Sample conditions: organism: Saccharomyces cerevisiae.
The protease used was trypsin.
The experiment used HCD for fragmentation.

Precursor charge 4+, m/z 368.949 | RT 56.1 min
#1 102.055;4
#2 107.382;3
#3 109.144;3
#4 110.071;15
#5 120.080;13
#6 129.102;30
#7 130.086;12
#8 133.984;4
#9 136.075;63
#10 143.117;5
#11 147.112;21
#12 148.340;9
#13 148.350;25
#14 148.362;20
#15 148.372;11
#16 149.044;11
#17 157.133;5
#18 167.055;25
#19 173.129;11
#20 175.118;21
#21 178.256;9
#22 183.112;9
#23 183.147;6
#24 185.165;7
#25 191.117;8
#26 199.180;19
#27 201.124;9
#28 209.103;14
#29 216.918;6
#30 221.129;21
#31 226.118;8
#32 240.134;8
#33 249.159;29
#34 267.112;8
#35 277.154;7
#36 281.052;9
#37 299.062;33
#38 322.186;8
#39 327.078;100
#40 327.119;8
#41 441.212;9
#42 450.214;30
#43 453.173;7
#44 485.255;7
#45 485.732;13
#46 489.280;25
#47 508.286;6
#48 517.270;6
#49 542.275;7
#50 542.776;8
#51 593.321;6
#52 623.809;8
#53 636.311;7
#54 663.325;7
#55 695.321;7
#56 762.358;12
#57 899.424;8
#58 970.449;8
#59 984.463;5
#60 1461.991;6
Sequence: IIYLAHEDNKEK
Conf.: 99%
Mods: none | Calculated mass: 1471.7671 Da | Matched intensity: 34% | Cleavages seen: 6 of 11 | Order not shown by the fragments: E7-E11
Peak labels:
#1 102.055;4 (imm E)
#2 107.382;3 (unassigned)
#3 109.144;3 (unassigned)
#4 110.071;15 (imm H)
#5 120.080;13 (unassigned)
#6 129.102;30 (y1-18)
#7 130.086;12 (y1-17)
#8 133.984;4 (unassigned)
#9 136.075;63 (imm Y)
#10 143.117;5 (unassigned)
#11 147.112;21 (y1)
#12 148.340;9 (unassigned)
#13 148.350;25 (unassigned)
#14 148.362;20 (unassigned)
#15 148.372;11 (unassigned)
#16 149.044;11 (unassigned)
#17 157.133;5 (unassigned)
#18 167.055;25 (unassigned)
#19 173.129;11 (unassigned)
#20 175.118;21 (unassigned)
#21 178.256;9 (unassigned)
#22 183.112;9 (unassigned)
#23 183.147;6 (unassigned)
#24 185.165;7 (unassigned)
#25 191.117;8 (unassigned)
#26 199.180;19 (a2)
#27 201.124;9 (unassigned)
#28 209.103;14 (unassigned)
#29 216.918;6 (unassigned)
#30 221.129;21 (unassigned)
#31 226.118;8 (unassigned)
#32 240.134;8 (unassigned)
#33 249.159;29 (unassigned)
#34 267.112;8 (unassigned)
#35 277.154;7 (unassigned)
#36 281.052;9 (unassigned)
#37 299.062;33 (unassigned)
#38 322.186;8 (int(LAH))
#39 327.078;100 (unassigned)
#40 327.119;8 (unassigned)
#41 441.212;9 (y7-18^2)
#42 450.214;30 (y7^2)
#43 453.173;7 (int(AHED))
#44 485.255;7 (unassigned)
#45 485.732;13 (y8^2)
#46 489.280;25 (unassigned)
#47 508.286;6 (unassigned)
#48 517.270;6 (unassigned)
#49 542.275;7 (y9^2)
#50 542.776;8 (y9^2 M+1)
#51 593.321;6 (unassigned)
#52 623.809;8 (y10^2)
#53 636.311;7 (unassigned)
#54 663.325;7 (unassigned)
#55 695.321;7 (unassigned)
#56 762.358;12 (y6)
#57 899.424;8 (y7)
#58 970.449;8 (y8)
#59 984.463;5 (unassigned)
#60 1461.991;6 (unassigned)